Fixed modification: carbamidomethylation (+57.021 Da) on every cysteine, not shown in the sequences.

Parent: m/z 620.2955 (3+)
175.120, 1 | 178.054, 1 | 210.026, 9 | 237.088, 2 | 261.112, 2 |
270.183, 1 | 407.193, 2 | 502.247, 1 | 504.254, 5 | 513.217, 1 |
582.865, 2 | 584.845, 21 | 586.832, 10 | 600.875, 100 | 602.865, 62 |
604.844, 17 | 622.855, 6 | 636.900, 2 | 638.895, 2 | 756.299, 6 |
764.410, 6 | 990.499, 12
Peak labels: y1 (175.120), y5 (504.254), b4 (513.217), b6 (756.299), y7 (764.410), y9 (990.499)
Peptide call: HM[+15.9949]DIENIPEFLGGQSR - fairly high
Monoisotopic mass: 1857.8679 Da | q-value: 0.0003 | Source protein: CRAL-TRIO domain-containing protein (CHLRE_12g527050v5, A0A2K3D4I8) | Residues: 260-275 | Species: Chlamydomonas reinhardtii | Measured neutral mass: 1857.865 Da | Residues the ladder does not order: H1-I4, E5-N6, P8-E9, F10-L11, G12-S15

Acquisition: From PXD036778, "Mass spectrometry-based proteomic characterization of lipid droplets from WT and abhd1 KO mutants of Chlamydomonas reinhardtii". Source organism: Chlamydomonas reinhardtii. Sample conditions: material: isolated lipid droplets; treatment: nitrogen starvation; genotype: abhd1-2 knockout. Proteolytic enzyme: trypsin. Analysis was carried out on Q Exactive HF.